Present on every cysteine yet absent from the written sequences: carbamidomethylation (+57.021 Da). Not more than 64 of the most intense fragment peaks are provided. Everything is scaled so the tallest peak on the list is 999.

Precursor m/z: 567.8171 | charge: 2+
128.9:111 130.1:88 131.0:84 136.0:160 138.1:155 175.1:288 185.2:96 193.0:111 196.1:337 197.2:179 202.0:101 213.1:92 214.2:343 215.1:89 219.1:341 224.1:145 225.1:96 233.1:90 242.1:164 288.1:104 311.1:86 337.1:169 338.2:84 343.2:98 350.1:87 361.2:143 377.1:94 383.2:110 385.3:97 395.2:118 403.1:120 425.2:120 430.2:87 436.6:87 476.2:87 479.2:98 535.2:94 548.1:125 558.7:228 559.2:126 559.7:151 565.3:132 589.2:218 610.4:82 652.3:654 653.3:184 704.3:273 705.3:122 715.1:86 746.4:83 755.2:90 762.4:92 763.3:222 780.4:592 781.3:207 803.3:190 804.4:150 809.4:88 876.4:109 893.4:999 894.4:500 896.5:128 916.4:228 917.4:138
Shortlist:
1. QILQSYQVR, probability 0.99
Modifications: none; Chemical formula: C50H83N15O15; Calculated monoisotopic mass: 1133.6193 Da; Share of listed intensity explained: 47%; From protein: Class I SAM-dependent methyltransferase (Tery_4813, Q10VG4); Protein positions: 141-149; Neutral mass: 1133.620 Da; Order not shown by the fragments: Q1-I2, Y6-V8
Interpreted peaks:
136.0 → imm. Y
175.1 → y1
214.2 → a2
224.1 → b2-H2O
242.1 → b2
337.1 → b3-H2O
558.7 → parent-H2O++
565.3 → y4
652.3 → y5
653.3 → y5 isotope
762.4 → y6-H2O
763.3 → y6-NH3
780.4 → y6
781.3 → y6 isotope
876.4 → y7-NH3
893.4 → y7
894.4 → y7 isotope

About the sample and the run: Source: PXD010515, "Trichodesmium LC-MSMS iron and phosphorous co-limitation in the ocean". Taxonomy: Trichodesmium erythraeum IMS101. Sample details: strain: IMS101. The protease here was trypsin. Data acquired on Orbitrap Fusion. Expect fragment mass errors of up to 0.5 m/z.